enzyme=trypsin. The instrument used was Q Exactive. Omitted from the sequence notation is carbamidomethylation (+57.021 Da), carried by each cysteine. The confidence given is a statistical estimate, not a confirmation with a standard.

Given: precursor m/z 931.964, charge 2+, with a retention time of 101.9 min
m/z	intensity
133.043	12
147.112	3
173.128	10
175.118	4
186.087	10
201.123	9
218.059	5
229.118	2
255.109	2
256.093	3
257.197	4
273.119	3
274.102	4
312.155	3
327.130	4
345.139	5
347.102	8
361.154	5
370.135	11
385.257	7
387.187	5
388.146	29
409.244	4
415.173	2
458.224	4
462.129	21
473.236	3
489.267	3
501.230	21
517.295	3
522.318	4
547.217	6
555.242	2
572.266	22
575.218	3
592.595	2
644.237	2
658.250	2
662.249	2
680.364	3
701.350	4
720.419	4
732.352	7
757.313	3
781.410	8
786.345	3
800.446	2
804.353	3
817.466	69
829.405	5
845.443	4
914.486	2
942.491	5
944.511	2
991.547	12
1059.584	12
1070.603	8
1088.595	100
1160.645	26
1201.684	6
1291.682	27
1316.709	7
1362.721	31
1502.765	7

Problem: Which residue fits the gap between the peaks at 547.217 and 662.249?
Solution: A gap of 115.032 fits aspartate (D), residue mass 115.027.

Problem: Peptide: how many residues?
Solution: Peptide length = 16 residues.

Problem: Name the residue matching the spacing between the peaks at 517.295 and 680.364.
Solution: Difference 163.069, in line with tyrosine (Y) (residue mass 163.063).

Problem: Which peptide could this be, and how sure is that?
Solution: TVCGEDLPPLTYEQLK, 0.99

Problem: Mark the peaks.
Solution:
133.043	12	imm(C(cam))
147.112	3	y1+
173.128	10	a2+
175.118	4	n/a
186.087	10	n/a
201.123	9	b2+
218.059	5	n/a
229.118	2	n/a
255.109	2	n/a
256.093	3	n/a
257.197	4	n/a
273.119	3	n/a
274.102	4	n/a
312.155	3	n/a
327.130	4	n/a
345.139	5	n/a
347.102	8	int(CGE)
361.154	5	b3+
370.135	11	n/a
385.257	7	n/a
387.187	5	n/a
388.146	29	n/a
409.244	4	int(PPLT)
415.173	2	n/a
458.224	4	n/a
462.129	21	int(CGED)
473.236	3	n/a
489.267	3	n/a
501.230	21	n/a
517.295	3	y4+
522.318	4	n/a
547.217	6	b5+
555.242	2	n/a
572.266	22	n/a
575.218	3	n/a
592.595	2	n/a
644.237	2	b6-H2O+
658.250	2	n/a
662.249	2	b6+
680.364	3	y5+
701.350	4	int(PPLTYE)
720.419	4	n/a
732.352	7	int(PLTYEQ)
757.313	3	b7-H2O+
781.410	8	y6+
786.345	3	n/a
800.446	2	n/a
804.353	3	n/a
817.466	69	n/a
829.405	5	n/a
845.443	4	n/a
914.486	2	n/a
942.491	5	n/a
944.511	2	n/a
991.547	12	y8+
1059.584	12	n/a
1070.603	8	n/a
1088.595	100	y9+
1160.645	26	n/a
1201.684	6	y10+
1291.682	27	n/a
1316.709	7	y11+
1362.721	31	n/a
1502.765	7	y13+

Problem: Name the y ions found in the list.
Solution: y1, y4, y5, y6, y8, y9, y10, y11 and y13.